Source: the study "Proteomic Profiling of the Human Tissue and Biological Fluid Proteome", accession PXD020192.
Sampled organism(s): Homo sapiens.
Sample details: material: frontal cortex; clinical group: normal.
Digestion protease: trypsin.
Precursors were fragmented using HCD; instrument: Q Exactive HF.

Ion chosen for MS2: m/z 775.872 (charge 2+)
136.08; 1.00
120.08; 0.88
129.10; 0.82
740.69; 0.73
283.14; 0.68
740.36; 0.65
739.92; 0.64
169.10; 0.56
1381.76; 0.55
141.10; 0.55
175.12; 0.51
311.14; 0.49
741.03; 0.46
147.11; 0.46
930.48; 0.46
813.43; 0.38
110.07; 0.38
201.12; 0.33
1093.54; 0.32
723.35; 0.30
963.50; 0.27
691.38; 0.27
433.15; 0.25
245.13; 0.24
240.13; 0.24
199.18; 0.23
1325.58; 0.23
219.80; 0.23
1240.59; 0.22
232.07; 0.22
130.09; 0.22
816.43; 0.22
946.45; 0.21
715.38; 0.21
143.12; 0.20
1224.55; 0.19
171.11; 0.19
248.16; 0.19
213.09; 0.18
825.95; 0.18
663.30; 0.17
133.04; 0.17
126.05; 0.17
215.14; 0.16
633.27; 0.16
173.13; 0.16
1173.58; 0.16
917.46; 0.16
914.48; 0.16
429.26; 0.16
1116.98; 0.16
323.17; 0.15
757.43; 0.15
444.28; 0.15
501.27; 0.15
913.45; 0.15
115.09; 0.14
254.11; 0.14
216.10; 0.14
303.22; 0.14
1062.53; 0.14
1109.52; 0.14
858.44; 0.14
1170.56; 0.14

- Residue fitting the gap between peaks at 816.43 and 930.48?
  Gap of 114.05 observed, consistent with residue mass 114.04 for asparagine (N).

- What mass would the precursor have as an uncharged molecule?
  1549.729 Da. Working: subtract the proton mass 1.00728 from the m/z, then multiply by 2.

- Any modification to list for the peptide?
  No, none to report.

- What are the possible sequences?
  FYFYNTGLQNQR (very high, 99%)

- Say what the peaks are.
  175.12 -> y1, 715.38 -> y6, 816.43 -> y7, 930.48 -> y8, 1093.54 -> y9, 1240.59 -> y10, 311.14 -> b2, 913.45 -> y8-NH3, 283.14 -> a2, 120.08 -> immonium F, 136.08 -> immonium Y